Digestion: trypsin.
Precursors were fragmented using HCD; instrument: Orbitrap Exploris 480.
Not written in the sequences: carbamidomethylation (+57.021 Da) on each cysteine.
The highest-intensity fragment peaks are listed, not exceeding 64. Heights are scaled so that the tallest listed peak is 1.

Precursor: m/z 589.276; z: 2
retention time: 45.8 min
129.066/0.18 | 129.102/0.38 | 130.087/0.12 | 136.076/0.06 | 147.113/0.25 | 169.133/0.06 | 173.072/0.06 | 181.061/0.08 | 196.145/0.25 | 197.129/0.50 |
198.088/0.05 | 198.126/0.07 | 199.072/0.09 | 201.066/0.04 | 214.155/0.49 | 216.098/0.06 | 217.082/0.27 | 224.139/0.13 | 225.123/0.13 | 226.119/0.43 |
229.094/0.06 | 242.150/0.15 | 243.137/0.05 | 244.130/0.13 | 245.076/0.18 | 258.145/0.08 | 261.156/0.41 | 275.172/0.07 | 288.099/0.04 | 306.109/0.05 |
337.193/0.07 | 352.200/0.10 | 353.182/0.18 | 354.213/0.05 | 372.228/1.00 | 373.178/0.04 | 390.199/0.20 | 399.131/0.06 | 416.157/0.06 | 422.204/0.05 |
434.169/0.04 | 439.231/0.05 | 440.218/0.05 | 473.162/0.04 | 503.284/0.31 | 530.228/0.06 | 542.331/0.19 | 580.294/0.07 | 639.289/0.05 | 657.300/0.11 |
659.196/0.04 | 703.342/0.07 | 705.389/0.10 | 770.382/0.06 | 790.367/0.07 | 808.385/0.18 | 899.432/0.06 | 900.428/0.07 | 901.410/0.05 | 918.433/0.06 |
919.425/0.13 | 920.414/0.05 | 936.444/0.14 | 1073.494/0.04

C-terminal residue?
Lysine, i.e. K.

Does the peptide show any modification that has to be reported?
No, none.

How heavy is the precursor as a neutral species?
Computed: 1176.537 Da. Method: (m/z − 1.00728) × 2.

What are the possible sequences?
DENNYGIPQK
How sure: very strong, 99%

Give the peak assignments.
mz,ion
129.102,y1-H2O
130.087,y1-NH3
136.076,immonium Y
147.113,y1
217.082,a2
245.076,b2
258.145,y2-NH3
275.172,y2
354.213,y3-H2O
372.228,y3
473.162,b4
542.331,y5
705.389,y6

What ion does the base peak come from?
m/z 372.228 is identified as y3, representing the last 3 residues (PQK), charge 1+.

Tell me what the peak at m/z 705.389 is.
Ion y6 is the peak at m/z 705.389: the last 6 residues (YGIPQK), charge 1+.

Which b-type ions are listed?
b2 and b4.

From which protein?
Small ribosomal subunit protein RACK1 (692968, Q2F5M4), residues 48 to 57; the same sequence is also encoded elsewhere (other genes: 1).